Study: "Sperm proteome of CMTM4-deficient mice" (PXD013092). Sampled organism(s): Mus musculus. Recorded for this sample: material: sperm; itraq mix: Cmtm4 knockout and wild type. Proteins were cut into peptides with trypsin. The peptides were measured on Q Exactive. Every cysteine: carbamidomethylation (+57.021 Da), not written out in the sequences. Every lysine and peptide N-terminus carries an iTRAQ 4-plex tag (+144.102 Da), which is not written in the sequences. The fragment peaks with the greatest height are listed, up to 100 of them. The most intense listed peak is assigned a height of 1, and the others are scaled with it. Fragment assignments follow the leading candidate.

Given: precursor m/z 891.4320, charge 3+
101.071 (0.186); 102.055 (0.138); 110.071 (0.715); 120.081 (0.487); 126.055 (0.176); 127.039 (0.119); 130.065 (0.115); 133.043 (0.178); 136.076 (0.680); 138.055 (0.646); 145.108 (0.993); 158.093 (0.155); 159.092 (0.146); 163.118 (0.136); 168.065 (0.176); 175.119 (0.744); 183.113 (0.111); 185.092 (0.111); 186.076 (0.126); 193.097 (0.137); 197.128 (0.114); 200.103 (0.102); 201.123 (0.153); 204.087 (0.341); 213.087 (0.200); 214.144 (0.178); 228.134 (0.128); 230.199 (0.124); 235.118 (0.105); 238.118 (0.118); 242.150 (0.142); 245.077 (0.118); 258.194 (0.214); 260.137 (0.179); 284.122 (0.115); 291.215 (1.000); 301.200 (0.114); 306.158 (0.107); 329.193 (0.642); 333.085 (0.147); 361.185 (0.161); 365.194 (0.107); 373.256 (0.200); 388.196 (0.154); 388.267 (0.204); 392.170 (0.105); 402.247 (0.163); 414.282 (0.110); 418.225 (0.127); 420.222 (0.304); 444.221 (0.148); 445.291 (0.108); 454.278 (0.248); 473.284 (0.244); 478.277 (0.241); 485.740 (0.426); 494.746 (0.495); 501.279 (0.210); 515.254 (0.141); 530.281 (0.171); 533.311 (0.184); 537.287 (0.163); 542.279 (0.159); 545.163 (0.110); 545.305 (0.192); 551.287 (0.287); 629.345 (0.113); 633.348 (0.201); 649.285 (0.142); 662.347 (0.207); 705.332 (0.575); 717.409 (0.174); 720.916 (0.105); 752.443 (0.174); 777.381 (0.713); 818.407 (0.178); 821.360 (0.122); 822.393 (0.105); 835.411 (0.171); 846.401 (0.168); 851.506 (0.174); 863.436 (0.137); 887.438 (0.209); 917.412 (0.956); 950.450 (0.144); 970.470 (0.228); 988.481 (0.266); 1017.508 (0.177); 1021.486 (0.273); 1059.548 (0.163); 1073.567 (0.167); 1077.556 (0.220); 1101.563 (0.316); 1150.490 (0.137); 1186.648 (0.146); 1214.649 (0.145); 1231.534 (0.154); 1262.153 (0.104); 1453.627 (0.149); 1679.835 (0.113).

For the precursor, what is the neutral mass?
2671.274 Da, found by subtracting 1.00728 from the m/z and multiplying the difference by 3.

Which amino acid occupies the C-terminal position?
Arginine, symbol R.

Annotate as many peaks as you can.
175.12 y1+
373.26 y3+
545.31 y5+
705.33 y6+
917.41 y8+
1231.53 y11+
530.28 b3+
629.35 b4+
887.44 b6+
444.22 b6++
988.48 b7+
494.75 b7++
1101.56 b8+
551.29 b8++
1214.65 b9+
158.09 y1-NH3+
970.47 b7-H2O+
485.74 b7-H2O++
542.28 b8-H2O++
1073.57 a8+
1186.65 a9+
333.09 int(DCG)
545.16 int(PDCGD)
101.07 immonium Q
102.06 immonium E
133.04 immonium C(cam)
145.11 whole tag

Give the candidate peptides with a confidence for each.
NRDVEETLLQVAQDPDCGDVVR (confidence 0.90)

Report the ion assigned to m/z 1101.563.
The peak at m/z 1101.563 belongs to b8+, i.e. the first 8 residues (NRDVEETL), charge 1+.

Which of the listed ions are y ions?
y1, y3, y5, y6, y8 and y11.

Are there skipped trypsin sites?
1, located after R2.

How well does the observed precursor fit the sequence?
Theory gives m/z 891.4404; the error is then -9.4 ppm.